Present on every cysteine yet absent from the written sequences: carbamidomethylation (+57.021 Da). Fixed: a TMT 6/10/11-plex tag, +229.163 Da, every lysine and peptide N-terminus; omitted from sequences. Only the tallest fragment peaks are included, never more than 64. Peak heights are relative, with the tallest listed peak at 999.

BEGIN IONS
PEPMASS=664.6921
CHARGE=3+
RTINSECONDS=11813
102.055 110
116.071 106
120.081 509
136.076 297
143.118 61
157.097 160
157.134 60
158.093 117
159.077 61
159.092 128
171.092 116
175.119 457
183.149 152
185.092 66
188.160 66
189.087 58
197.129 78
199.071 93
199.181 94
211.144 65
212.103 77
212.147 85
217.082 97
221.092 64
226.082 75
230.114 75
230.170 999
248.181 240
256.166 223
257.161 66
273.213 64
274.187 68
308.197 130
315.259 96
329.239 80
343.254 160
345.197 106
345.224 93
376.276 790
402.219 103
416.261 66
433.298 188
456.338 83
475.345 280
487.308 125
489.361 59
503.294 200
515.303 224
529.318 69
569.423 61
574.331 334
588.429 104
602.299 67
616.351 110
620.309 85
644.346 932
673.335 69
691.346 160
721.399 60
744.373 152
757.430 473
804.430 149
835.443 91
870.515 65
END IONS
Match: DGLELIASENFASAAVR
Reliability: secure, 99%
Modifications: only the fixed ones
Monoisotopic mass: 1991.0527 Da
Share of listed intensity explained: 51%
Bonds covered: 14 of 16
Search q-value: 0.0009
Precursor neutral mass: 1991.054 Da
Residues whose order the peaks leave open: A7-E9
Peak annotations: E immonium = 102.06 | F immonium = 120.08 | y1-17 = 158.09 | y1 = 175.12 | int(ASA-18) = 212.10 | int(ASA) = 230.11 | whole tag = 230.17 | y2-17 = 257.16 | y2 = 274.19 | b1 = 345.20 | y3 = 345.22 | b2 = 402.22 | y4 = 416.26 | a3 = 487.31 | y5 = 503.29 | b3 = 515.30 | y6 = 574.33 | a4 = 616.35 | b4 = 644.35 | y7 = 721.40 | b5 = 757.43 | y8 = 835.44 | b6 = 870.52

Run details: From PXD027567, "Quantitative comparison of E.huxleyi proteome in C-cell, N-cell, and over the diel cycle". Source organism: Emiliania huxleyi. The protease used was trypsin. Fragmentation by HCD; spectra measured on Q Exactive HF.